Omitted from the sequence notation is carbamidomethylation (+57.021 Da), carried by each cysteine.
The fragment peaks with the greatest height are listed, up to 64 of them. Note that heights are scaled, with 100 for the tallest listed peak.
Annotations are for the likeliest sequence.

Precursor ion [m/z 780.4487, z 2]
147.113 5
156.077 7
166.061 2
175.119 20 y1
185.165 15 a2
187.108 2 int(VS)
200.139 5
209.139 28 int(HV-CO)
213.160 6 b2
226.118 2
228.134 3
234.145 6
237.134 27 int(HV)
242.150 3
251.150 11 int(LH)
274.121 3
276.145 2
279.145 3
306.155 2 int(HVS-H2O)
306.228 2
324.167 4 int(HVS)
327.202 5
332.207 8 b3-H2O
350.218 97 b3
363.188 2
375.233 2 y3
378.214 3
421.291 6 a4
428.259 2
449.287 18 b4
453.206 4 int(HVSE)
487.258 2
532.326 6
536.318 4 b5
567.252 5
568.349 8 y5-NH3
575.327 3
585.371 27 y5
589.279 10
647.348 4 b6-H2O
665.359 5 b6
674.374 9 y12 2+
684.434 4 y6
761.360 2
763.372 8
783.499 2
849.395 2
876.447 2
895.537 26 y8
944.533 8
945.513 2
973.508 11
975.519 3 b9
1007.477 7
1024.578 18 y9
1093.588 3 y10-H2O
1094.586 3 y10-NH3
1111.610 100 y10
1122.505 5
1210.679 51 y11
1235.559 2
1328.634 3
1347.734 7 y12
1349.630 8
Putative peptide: VLHVSENPVPLTVR (prob. 99%)
Chemical formula: C70H118N20O20
Calculated monoisotopic mass: 1558.8831 Da
Error: -0.2 ppm
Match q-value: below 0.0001
Observed mass: 1558.883 Da

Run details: This sample is of Homo sapiens origin. Experimental condition: material: primary meningeal cells; extract: tryptic digest, total proteome. Proteolytic enzyme: trypsin. Mass spectrometer used: Q Exactive HF.